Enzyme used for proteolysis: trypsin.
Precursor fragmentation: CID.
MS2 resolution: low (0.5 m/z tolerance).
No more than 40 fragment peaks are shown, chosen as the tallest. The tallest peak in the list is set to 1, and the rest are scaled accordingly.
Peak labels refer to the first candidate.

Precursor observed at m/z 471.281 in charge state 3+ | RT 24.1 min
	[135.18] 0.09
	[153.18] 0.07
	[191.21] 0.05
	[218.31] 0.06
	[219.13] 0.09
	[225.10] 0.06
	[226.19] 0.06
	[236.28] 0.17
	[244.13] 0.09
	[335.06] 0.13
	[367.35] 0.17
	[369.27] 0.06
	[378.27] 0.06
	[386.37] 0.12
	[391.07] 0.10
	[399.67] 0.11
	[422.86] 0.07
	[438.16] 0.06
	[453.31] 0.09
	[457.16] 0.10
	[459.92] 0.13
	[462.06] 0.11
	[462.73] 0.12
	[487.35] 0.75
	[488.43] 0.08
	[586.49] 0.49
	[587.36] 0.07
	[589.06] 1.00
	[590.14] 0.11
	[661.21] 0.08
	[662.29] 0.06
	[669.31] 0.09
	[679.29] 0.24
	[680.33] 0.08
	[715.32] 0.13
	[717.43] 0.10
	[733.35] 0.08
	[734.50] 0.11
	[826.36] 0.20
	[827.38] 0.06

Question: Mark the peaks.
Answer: 153.18 y1 +K(+6.02); 386.37 y3 +VK(+6.02); 487.35 y4 +T; 244.13 y4^2; 586.49 y5 +V; 733.35 y6 +F; 367.35 y6^2; 589.06 y10^2; 236.28 b2 +TK(+6.02); 679.29 b6; 826.36 b7 +F; 422.86 y7-18^2; 488.43 y4 iso1; 587.36 y5 iso1; 680.33 b6 iso1; 827.38 b7 iso1

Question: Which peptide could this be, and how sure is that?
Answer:
1) TK(+6.02)AENEFVTVK(+6.02)K(+6.02) - 0.99

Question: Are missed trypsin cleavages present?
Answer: No, none.

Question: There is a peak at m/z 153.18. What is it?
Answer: m/z 153.18, ion y1, the last residue (K), charge 1+.

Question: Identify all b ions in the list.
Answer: b2, b6 and b7.

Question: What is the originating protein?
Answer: Keratin, type II cytoskeletal 6B (Krt6b, Q9Z331), residues 258 to 269.